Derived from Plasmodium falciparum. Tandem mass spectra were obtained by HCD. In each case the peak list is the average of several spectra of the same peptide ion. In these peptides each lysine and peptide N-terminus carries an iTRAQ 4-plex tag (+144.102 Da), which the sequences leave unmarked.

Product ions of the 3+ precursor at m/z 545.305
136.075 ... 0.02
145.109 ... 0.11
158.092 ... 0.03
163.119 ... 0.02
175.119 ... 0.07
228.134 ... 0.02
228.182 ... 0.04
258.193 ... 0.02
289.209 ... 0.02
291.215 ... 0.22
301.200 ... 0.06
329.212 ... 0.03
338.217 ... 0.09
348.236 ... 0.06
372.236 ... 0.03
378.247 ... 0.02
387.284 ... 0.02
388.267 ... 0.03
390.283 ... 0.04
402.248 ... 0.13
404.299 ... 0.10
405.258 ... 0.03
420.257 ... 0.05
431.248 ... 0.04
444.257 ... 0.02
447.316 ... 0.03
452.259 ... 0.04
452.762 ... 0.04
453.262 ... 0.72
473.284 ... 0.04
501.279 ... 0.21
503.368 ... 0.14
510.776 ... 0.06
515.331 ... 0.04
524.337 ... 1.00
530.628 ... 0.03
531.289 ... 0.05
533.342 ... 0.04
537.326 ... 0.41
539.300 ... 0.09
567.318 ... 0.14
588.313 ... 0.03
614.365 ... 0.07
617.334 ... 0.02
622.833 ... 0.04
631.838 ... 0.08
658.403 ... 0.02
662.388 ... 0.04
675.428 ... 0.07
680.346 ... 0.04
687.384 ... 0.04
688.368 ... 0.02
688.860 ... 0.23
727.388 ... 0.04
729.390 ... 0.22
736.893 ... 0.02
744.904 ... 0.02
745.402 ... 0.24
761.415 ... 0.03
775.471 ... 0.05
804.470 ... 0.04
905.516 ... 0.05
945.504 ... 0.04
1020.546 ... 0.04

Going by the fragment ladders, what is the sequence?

The neutral mass is 1632.893 Da for the 3+ precursor at m/z 545.305.

y-ion series, C-terminus onward, starting at 19.018 (water plus a proton):
y1 175.119: +156.101 = R
y2 447.316: +272.197 = K(+144.10)
y4 675.428: +228.112 = maybe D + L/I, or E + V, or M + P; order not shown
y5 804.470: +129.042 = E
y6 905.516: +101.046 = T
y7 1020.546: +115.030 = D
MH+ exceeds the last y ion by 613.35, corresponding to an unread stretch

In the b series, reading runs from the N-terminus and begins at a proton (1.007):
b1 258.193: +257.186 = L/I with the terminal +144.10
b2 372.236: +114.043 = N
b3 501.279: +129.043 = E
b4 614.365: +113.086 = L/I
b5 729.390: +115.025 = D

Sequence with mass gaps: LNELDTE[228.112]KR. Each L may be isoleucine.

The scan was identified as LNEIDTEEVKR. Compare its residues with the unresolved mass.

EV accounts for the 228.112 gap (calc. 228.111).
Calculated mass 1632.893 Da; observed 1632.893 Da.

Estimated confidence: 0.99
Assignments: 453.262 y6²⁺; 688.860 y10²⁺; 729.390 b5; 501.279 b3; 567.318 y8²⁺; 145.109 cleaved tag; 338.217 y4²⁺; 539.300 precursor-H2O³⁺; 631.838 y9²⁺; 614.365 b4; 675.428 y4; 175.119 y1; 510.776 y7²⁺; 905.516 y6; 1020.546 y7; 473.284 a3; 622.833 y9-H2O²⁺; 680.346 y10-NH3²⁺; 804.470 y5; 329.212 y4-H2O²⁺; 372.236 b2; 158.092 y1-NH3; 447.316 y2; 444.257 y6-H2O²⁺; 658.403 y4-NH3; 258.193 b1